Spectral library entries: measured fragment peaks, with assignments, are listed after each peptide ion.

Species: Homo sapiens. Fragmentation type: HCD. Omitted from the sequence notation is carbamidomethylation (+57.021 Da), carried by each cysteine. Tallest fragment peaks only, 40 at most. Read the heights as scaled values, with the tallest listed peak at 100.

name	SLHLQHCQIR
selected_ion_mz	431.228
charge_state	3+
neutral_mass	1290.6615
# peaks
101.072, 7 (Q immonium); 110.072, 100 (H immonium); 129.103, 12; 133.043, 9 (C(cam) immonium); 136.076, 14; 147.113, 9
158.092, 7 (y(1)-17); 173.129, 79 (a(2)); 175.119, 26 (y(1)); 201.124, 7 (b(2)); 208.954, 22; 210.950, 12
211.006, 8; 213.124, 6; 223.156, 26 (internal LH-28); 244.640, 10; 251.151, 33 (internal LH); 288.204, 10 (y(2))
320.172, 9 (b(3)-18); 338.183, 17 (b(3)); 357.180, 32 (y(5)^2+); 361.199, 14; 364.523, 50 (y(8)^3+); 374.215, 8
379.209, 11 (internal HLQ); 398.757, 6; 402.218, 7 (y(9)^3+); 412.204, 13; 412.695, 11 (y(6)-17^2+); 416.262, 20 (y(3))
423.235, 8; 477.751, 16 (y(7)^2+); 546.280, 33 (y(8)^2+); 559.271, 7 (y(4)-17); 576.292, 57 (y(4)); 616.343, 7
713.351, 36 (y(5)); 824.385, 7 (y(6)-17); 841.410, 37 (y(6)); 954.496, 17 (y(7))
ID confidence: 99%

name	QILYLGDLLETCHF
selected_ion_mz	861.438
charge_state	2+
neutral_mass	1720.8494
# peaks
185.165, 15; 187.144, 22; 196.144, 20; 197.128, 30; 201.123, 15; 214.155, 57 (a(2))
242.149, 65 (b(2)); 249.159, 21 (internal LY-28); 277.154, 17 (internal LY); 303.145, 27 (y(2)); 337.223, 19 (b(3)-18); 338.206, 23 (b(3)-17)
355.161, 17; 355.233, 32 (b(3)); 463.176, 19 (y(3)); 501.274, 19 (b(4)-17); 564.221, 25 (y(4)); 574.295, 17
689.312, 22; 693.268, 16 (y(5)); 802.402, 21; 806.351, 23 (y(6)); 832.403, 25; 852.421, 24 (parent-18^2+)
885.401, 17; 919.435, 26 (y(7)); 926.552, 28; 945.486, 17; 1034.458, 18 (y(8)); 1040.558, 21
1058.531, 19; 1060.508, 20; 1091.478, 100 (y(9)); 1131.545, 39; 1204.560, 54 (y(10)); 1210.488, 17
1367.625, 48 (y(11)); 1395.737, 16; 1480.702, 40 (y(12)); 1481.735, 23
ID confidence: 99%

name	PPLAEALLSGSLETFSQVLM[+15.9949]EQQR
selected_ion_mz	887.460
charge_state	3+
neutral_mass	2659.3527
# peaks
120.082, 38 (F immonium); 175.120, 20 (y(1)); 303.179, 22 (y(2)); 431.237, 28 (y(3)); 508.280, 12 (b(5)); 509.781, 14
560.281, 42 (y(4)); 566.327, 23; 579.315, 12 (b(6)); 639.857, 16; 643.321, 16 (y(5)-64); 681.373, 23
690.382, 21; 692.404, 42 (b(7)); 707.317, 54 (y(5)); 754.907, 23; 756.405, 35 (y(6)-64); 805.487, 50 (b(8))
807.938, 12; 820.402, 100 (y(6)); 855.470, 17 (y(7)-64); 892.516, 14 (b(9)); 919.469, 45 (y(7)); 920.994, 13
921.491, 22; 949.550, 11 (b(10)); 983.522, 13; 1018.562, 38 (b(11)-18); 1036.574, 33 (b(11)); 1047.530, 28 (y(8))
1070.560, 23 (y(9)-64); 1131.649, 13 (b(12)-18); 1134.563, 46 (y(9)); 1149.655, 10 (b(12)); 1217.635, 10 (y(10)-64); 1278.702, 22 (b(13))
1281.639, 18 (y(10)); 1361.740, 18 (b(14)-18); 1379.754, 12 (b(14)); 1382.673, 14 (y(11))
ID confidence: 99%

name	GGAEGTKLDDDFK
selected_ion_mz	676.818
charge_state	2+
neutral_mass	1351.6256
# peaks
120.080, 16 (F immonium); 129.102, 38 (y(1)-18); 130.086, 15 (y(1)-17); 141.065, 9; 147.112, 34 (y(1)); 186.087, 16 (b(3))
201.086, 5 (internal AE); 276.171, 10 (y(2)-18); 287.133, 6 (a(4)); 294.180, 100 (y(2)); 315.128, 9 (b(4)); 409.208, 15 (y(3))
455.185, 8 (b(6)-18); 519.208, 6; 519.760, 10 (y(9)^2+); 524.233, 15 (y(4)); 567.732, 71; 575.273, 9 (y(10)-18^2+)
584.279, 7 (y(10)^2+); 587.266, 7; 619.797, 11 (y(11)^2+); 639.255, 12 (y(5)); 648.308, 3 (y(12)^2+); 667.816, 17 (parent-18^2+)
714.374, 12 (b(8)); 745.332, 9; 752.344, 24 (y(6)); 829.400, 12 (b(9)); 874.375, 6; 880.435, 13 (y(7))
944.430, 12 (b(10)); 945.412, 4; 981.488, 9 (y(8)); 1020.492, 6 (y(9)-18); 1037.404, 5; 1038.511, 24 (y(9))
1041.441, 7 (b(11)-18); 1059.456, 59 (b(11)); 1167.552, 6 (y(10)); 1206.524, 12 (b(12))
ID confidence: 99%

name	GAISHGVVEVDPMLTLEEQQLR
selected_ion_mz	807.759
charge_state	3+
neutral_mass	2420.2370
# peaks
120.082, 19; 129.103, 12; 136.077, 56; 147.114, 13; 175.121, 29 (y(1)); 207.115, 26
215.141, 19 (internal LT); 227.105, 13; 229.102, 18 (internal PM); 235.110, 30; 288.205, 15 (y(2)); 356.148, 14
416.265, 13 (y(3)); 425.226, 13; 544.326, 24 (y(4)); 581.305, 27 (b(12)^2+); 610.321, 90; 617.329, 16
622.337, 23 (b(7)); 673.369, 51 (y(5)); 691.853, 39; 721.408, 19 (b(8)); 765.427, 21; 802.413, 100 (y(6))
841.894, 21; 850.450, 29 (b(9)); 862.416, 28; 906.418, 17; 915.499, 54 (y(7)); 949.517, 25 (b(10))
993.545, 17; 1016.546, 83 (y(8)); 1046.535, 15 (b(11)-18); 1064.547, 86 (b(11)); 1085.629, 14; 1122.585, 13
1129.638, 27 (y(9)); 1219.632, 80; 1233.645, 14; 1292.642, 21 (b(13))
ID confidence: 99%

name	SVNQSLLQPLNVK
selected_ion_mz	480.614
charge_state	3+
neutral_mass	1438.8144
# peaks
101.072, 25 (Q immonium); 120.081, 28; 129.103, 21 (y(1)-18); 130.087, 11 (y(1)-17); 132.077, 7; 147.113, 25 (y(1))
159.113, 45 (a(2)); 186.124, 8; 187.109, 16 (b(2)); 226.082, 8; 242.151, 10 (internal LQ); 243.110, 21 (internal NQ)
246.182, 8 (y(2)); 285.685, 17 (y(5)^2+); 312.133, 9; 325.188, 32 (internal PLN); 340.709, 9; 360.226, 16 (y(3))
362.898, 9; 389.937, 8; 396.263, 12; 404.908, 24; 406.888, 7; 419.936, 53
422.919, 17; 424.258, 13 (internal PLNV); 425.210, 8; 428.289, 8; 437.943, 32; 462.994, 7
473.309, 11 (y(4)); 484.290, 8; 498.232, 10 (b(5)-18); 516.242, 12 (b(5)); 570.363, 100 (y(5)); 593.305, 7
611.316, 12 (b(6)-18); 629.323, 10 (b(6)); 680.410, 14; 681.397, 28 (y(6)-17)
ID confidence: 99%